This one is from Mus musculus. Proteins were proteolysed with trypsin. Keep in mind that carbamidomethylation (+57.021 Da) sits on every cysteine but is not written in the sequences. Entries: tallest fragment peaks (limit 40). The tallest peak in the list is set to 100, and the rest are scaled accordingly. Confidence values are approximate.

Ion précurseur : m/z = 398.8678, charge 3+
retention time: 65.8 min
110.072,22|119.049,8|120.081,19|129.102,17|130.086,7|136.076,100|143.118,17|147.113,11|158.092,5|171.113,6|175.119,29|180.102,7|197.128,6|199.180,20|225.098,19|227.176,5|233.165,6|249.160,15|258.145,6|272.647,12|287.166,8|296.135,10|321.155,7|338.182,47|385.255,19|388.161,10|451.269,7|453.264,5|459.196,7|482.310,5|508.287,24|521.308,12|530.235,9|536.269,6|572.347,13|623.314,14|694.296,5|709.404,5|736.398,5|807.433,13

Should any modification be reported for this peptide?
No, none.

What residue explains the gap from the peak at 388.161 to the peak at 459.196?
Between the peaks lies a gap of 71.035, matching alanine (A), for which the residue mass is 71.037.

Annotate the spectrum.
136.076 is immonium Y, 338.182 is y2, 175.119 is y1, 508.287 is y4, 110.072 is immonium H, 225.098 is int. SH, 143.118 is int. GL-CO, 623.314 is y5, 807.433 is y7, 296.135 is int. SHA, 388.161 is b3, 459.196 is b4, 321.155 is y2-NH3, 451.269 is y3, 171.113 is int. GL, 736.398 is y6, 158.092 is y1-NH3

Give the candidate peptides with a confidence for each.
YSHALDGLYR
Confidence in the match: 0.99